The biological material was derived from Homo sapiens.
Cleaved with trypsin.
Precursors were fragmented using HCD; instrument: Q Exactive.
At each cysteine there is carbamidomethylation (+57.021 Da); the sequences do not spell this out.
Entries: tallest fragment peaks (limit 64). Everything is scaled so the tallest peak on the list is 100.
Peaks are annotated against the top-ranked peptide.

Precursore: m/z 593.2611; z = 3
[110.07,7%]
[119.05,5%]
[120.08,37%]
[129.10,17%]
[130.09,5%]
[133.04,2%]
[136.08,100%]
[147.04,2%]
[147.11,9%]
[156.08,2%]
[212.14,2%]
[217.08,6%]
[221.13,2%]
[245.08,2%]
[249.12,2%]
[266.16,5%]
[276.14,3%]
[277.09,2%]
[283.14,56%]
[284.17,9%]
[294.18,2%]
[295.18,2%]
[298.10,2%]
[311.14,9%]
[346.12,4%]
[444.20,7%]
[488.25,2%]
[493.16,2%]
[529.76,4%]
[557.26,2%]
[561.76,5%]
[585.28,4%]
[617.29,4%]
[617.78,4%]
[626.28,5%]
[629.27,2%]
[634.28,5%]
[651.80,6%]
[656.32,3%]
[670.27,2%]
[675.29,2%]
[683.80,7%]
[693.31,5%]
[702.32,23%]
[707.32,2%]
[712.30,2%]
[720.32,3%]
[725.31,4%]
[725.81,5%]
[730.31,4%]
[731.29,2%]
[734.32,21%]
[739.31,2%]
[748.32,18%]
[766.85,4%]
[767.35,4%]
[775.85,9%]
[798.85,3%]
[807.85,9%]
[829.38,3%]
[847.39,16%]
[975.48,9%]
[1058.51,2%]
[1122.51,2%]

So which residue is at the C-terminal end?
That is lysine (K).

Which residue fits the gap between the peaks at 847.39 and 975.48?
For a gap of 128.09, the match is lysine (K), with residue mass 128.09.

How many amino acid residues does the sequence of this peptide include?
It contains 13 residues.

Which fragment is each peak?
147.11 y1; 284.17 y2; 444.20 y3; 634.28 y4; 748.32 y5; 847.39 y6; 975.48 y7; 488.25 y7++; 1122.51 y8; 561.76 y8++; 626.28 y9++; 683.80 y10++; 734.32 y11++; 807.85 y12++; 311.14 b2; 129.10 y1-H2O; 130.09 y1-NH3; 266.16 y2-H2O; 731.29 y5-NH3; 1058.51 y8-CH4SO; 529.76 y8-CH4SO++; 651.80 y10-CH4SO++; 675.29 y10-NH3++; 702.32 y11-CH4SO++; 725.31 y11-H2O++; 725.81 y11-NH3++; 775.85 y12-CH4SO++; 798.85 y12-H2O++; 283.14 a2; 217.08 TD internal; 221.13 FT-CO internal; 245.08 DE internal; 249.12 FT internal; 276.14 M(+15.99)K internal; 277.09 EM(+15.99) internal; 298.10 CH internal; 346.12 TDE internal; 493.16 TDEM(+15.99) internal; 110.07 immonium H; 120.08 immonium F; 133.04 immonium C(cam); 136.08 immonium Y

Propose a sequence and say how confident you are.
YFTDEM(+15.99)KVNW(+3.99)CHK [fairly confident, 90%]